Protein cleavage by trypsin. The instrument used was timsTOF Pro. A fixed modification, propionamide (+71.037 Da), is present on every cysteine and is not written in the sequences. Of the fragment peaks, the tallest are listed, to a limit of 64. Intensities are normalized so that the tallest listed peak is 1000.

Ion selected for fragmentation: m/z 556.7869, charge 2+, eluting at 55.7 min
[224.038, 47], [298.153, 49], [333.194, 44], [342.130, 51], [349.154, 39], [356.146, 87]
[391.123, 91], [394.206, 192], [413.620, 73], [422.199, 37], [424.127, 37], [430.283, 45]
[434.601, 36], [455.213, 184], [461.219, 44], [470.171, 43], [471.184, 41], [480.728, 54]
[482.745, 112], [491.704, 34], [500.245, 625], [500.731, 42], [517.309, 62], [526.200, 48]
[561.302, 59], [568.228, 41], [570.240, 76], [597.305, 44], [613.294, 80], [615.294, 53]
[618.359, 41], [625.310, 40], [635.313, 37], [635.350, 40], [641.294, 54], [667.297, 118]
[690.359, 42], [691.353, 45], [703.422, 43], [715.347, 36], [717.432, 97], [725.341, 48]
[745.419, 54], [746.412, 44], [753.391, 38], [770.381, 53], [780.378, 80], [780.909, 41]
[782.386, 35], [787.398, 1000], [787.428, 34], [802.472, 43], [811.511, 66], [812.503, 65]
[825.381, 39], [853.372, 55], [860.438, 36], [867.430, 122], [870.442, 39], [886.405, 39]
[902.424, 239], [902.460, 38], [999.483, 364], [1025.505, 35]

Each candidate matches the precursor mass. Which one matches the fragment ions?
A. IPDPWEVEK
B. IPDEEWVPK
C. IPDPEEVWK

C

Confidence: confident
Annotated peaks: [(333.194, "y2"), (342.130, "int DPE"), (356.146, "int PEE"), (394.206, "y6++"), (455.213, "int PEEV"), (500.245, "y8++"), (561.302, "y4"), (568.228, "int PDPEE"), (641.294, "int PEEVW"), (667.297, "int PDPEEV"), (690.359, "y5"), (770.381, "y6-NH3"), (780.378, "b7"), (787.398, "y6"), (902.424, "y7"), (999.483, "y8")]